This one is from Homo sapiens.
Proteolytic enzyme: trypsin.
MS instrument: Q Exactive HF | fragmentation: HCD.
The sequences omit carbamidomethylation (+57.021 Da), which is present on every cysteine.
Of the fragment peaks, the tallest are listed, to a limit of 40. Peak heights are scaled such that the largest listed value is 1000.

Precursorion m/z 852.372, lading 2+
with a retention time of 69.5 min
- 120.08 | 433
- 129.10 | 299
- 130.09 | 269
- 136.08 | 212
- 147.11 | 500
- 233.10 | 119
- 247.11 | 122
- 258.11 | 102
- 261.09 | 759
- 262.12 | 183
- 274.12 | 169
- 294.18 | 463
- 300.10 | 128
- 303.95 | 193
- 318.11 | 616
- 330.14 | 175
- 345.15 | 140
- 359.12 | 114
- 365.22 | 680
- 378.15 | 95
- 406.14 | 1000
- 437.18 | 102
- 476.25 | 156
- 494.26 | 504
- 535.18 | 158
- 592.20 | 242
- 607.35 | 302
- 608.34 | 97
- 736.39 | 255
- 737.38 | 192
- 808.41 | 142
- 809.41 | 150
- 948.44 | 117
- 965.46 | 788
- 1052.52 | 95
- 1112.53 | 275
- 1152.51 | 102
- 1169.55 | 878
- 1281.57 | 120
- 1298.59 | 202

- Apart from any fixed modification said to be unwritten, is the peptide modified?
  Reportable modification: yes; cyclisation to pyroglutamate on the N-terminus.

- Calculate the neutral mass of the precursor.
  (m/z − 1.00728) × 2 = 1702.729 Da.

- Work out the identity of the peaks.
  147.11  y1 +K
294.18  y2 +F
365.22  y3 +A
494.26  y4 +E
607.35  y5 +L
736.39  y6 +E
965.46  y8 +ND
1112.53  y9 +F
1169.55  y10 +G
1298.59  y11 +E
406.14  b3 +[Gln->pyro-Glu]-QYM
535.18  b4 +E
592.20  b5 +G
129.10  y1-H2O
130.09  y1-NH3
476.25  y4-H2O
948.44  y8-NH3
1152.51  y10-NH3
1281.57  y11-NH3
247.11  a2
378.15  a3
233.10  ME-CO internal
261.09  ME internal
262.12  FN internal
300.10  MEG-H2O internal
318.11  MEG internal
359.12  NDE internal
120.08  Imm-F
136.08  Imm-Y

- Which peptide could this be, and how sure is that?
  #1 [Gln->pyro-Glu]-QYMEGFNDELEAFK (confidence 99%)

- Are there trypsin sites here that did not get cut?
  Count: 0.